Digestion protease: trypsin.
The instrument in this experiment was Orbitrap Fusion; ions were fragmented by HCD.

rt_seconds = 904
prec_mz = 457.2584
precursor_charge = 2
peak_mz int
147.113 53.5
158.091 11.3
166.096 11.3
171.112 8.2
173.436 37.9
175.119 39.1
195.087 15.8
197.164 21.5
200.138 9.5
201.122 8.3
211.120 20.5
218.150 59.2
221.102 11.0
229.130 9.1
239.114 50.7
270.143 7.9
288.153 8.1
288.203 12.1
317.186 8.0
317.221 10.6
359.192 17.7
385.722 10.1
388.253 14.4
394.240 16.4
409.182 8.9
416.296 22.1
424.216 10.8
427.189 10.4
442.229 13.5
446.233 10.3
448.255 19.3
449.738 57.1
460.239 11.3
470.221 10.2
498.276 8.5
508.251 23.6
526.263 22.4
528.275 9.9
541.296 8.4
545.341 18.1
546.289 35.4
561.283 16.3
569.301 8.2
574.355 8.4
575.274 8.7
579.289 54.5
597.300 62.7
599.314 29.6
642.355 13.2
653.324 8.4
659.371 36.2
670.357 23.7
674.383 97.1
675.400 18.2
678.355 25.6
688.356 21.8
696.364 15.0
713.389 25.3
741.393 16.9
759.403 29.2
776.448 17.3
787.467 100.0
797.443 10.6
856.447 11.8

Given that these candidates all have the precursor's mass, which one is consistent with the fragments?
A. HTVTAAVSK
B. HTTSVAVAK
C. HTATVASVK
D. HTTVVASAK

Answer: B, HTTSVAVAK.

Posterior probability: 0.99
Peak identities:
147.113  y1
200.138  y2-H2O
201.122  y2-NH3
211.120  a2
218.150  y2
221.102  b2-H2O
239.114  b2
270.143  int. TSV-H2O
288.153  int. TSV
317.221  y3
359.192  int. TSVA
388.253  y4
409.182  b4-H2O
427.189  b4
448.255  precursor-H2O^2
508.251  b5-H2O
526.263  b5
569.301  a6
574.355  y6
579.289  b6-H2O
597.300  b6
675.400  y7
678.355  b7-H2O
696.364  b7
776.448  y8